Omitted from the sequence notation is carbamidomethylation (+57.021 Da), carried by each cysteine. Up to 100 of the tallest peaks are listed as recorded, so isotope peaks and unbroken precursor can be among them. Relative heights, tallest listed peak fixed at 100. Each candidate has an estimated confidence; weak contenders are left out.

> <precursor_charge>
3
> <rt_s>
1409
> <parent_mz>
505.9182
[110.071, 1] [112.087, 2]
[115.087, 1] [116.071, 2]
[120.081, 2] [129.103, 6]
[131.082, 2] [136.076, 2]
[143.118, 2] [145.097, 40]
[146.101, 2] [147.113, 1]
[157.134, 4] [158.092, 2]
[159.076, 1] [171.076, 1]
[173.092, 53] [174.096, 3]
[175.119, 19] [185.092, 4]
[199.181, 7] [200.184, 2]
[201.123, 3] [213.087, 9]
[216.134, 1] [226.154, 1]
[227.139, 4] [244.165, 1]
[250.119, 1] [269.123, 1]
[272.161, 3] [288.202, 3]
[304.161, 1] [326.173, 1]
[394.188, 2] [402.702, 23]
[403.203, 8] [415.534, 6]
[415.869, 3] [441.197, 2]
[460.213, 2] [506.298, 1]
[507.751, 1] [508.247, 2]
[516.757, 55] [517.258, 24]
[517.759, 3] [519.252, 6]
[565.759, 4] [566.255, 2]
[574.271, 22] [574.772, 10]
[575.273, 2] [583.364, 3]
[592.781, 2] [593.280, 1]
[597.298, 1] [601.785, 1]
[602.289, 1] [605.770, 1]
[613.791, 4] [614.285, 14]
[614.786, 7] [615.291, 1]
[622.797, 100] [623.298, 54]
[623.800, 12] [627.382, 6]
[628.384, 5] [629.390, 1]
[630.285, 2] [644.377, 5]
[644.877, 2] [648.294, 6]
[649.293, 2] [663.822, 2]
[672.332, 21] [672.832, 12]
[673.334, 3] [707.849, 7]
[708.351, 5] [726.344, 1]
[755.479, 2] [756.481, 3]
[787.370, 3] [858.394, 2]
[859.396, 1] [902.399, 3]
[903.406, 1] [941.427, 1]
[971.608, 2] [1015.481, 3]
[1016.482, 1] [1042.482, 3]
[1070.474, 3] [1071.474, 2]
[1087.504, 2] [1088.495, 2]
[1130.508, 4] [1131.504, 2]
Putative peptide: TAVPDLDRESQER
Estimated probability: 99%
Modifications: none | Elemental formula: C61H102N20O25 | Calculated monoisotopic mass: 1514.7325 Da | Mass error: +0.2 ppm | Residues whose order the peaks leave open: S10-Q11
Peak identities:
* 112.09 = imm R-NH3
* 145.10 = a2+
* 146.10 = a2+ isotope
* 158.09 = y1-NH3+
* 173.09 = b2+
* 174.10 = b2+ isotope
* 175.12 = y1+
* 185.09 = int PD-CO
* 213.09 = int PD
* 244.17 = a3+
* 272.16 = b3+
* 304.16 = y2+
* 326.17 = int PDL
* 394.19 = y6-NH3++
* 402.70 = y6++
* 403.20 = y6++ isotope
* 415.53 = y10+++
* 415.87 = y10+++ isotope
* 441.20 = int PDLD
* 460.21 = y7++
* 507.75 = y8-H2O++
* 508.25 = y8-NH3++
* 516.76 = y8++
* 517.26 = y8++ isotope
* 517.76 = y8++ 2nd isotope
* 519.25 = y4+
* 565.76 = y9-NH3++
* 574.27 = y9++
* 574.77 = y9++ isotope
* 575.27 = y9++ 2nd isotope
* 597.30 = int PDLDR
* 613.79 = y10-H2O++
* 614.29 = y10-NH3++
* 614.79 = y10-NH3++ isotope
* 615.29 = y10-NH3++ 2nd isotope
* 622.80 = y10++
* 623.30 = y10++ isotope
* 623.80 = y10++ 2nd isotope
* 630.29 = y5-H2O+
* 648.29 = y5+
* 649.29 = y5+ isotope
* 663.82 = y11-NH3++
* 672.33 = y11++
* 672.83 = y11++ isotope
* 673.33 = y11++ 2nd isotope
* 707.85 = y12++
* 708.35 = y12++ isotope
* 726.34 = int PDLDRE
* 787.37 = y6-NH3+
* 902.40 = y7-NH3+
* 903.41 = y7-NH3+ isotope
* 1015.48 = y8-NH3+
* 1016.48 = y8-NH3+ isotope
* 1130.51 = y9-NH3+
* 1131.50 = y9-NH3+ isotope

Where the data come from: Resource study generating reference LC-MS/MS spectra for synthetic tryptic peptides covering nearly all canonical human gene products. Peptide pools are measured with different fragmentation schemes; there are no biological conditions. MS/MS fragmentation: HCD. No biological sample was used; the peptides were synthesised.